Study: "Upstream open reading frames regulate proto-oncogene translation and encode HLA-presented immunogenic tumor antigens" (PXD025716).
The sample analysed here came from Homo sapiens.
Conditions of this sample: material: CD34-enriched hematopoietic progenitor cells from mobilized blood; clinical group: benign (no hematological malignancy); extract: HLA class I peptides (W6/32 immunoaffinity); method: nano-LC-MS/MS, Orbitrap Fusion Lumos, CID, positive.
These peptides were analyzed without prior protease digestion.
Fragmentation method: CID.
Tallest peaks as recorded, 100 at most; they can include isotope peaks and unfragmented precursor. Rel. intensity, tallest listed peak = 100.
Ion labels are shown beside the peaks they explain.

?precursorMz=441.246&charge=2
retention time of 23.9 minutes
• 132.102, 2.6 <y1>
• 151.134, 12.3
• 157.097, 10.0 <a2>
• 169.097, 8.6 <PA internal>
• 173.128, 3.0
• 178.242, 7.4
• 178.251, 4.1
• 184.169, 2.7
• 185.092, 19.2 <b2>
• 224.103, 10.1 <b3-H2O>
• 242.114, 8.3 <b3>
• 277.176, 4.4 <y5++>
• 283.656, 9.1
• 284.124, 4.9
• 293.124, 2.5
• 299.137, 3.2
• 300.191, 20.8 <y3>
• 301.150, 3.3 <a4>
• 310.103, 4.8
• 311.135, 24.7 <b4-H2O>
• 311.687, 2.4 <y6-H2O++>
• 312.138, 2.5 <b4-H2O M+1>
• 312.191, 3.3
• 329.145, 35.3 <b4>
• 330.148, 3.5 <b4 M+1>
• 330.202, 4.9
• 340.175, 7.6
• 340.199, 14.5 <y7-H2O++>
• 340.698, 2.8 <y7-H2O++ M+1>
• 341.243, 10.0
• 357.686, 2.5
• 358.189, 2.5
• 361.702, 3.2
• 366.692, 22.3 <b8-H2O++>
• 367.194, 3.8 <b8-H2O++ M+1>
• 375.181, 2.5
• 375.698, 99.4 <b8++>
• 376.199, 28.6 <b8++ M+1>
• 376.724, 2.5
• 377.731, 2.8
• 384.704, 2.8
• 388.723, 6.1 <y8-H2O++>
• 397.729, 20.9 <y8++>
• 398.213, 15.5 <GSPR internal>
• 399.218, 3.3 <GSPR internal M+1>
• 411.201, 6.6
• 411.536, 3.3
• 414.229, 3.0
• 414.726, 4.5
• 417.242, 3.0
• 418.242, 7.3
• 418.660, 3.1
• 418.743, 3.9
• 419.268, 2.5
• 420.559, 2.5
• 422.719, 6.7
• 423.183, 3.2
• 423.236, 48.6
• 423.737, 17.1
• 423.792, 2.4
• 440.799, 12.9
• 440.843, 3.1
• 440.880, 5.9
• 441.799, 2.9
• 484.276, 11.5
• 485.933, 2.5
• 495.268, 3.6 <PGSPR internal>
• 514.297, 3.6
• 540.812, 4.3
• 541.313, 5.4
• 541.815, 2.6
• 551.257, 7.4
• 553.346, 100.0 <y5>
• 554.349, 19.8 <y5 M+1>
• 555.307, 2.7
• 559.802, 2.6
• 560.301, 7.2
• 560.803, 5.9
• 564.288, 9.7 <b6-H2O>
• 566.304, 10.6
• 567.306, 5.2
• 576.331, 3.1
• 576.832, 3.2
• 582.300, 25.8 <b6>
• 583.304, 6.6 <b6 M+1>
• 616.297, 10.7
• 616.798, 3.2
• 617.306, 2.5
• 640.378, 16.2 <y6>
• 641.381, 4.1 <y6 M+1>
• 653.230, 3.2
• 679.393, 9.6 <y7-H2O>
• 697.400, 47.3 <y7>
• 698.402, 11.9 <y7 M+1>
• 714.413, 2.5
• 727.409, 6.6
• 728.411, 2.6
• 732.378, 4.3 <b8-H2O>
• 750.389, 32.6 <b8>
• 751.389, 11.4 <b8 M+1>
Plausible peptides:
1. SPGSPRPAL - 0.90
Elemental formula: C38H64N12O12
Monoisotopic mass: 880.4767 Da
Explained intensity: 66%
Bonds covered: 6 of 8
Order not fixed by the main ion series: P5-R6, P7-A8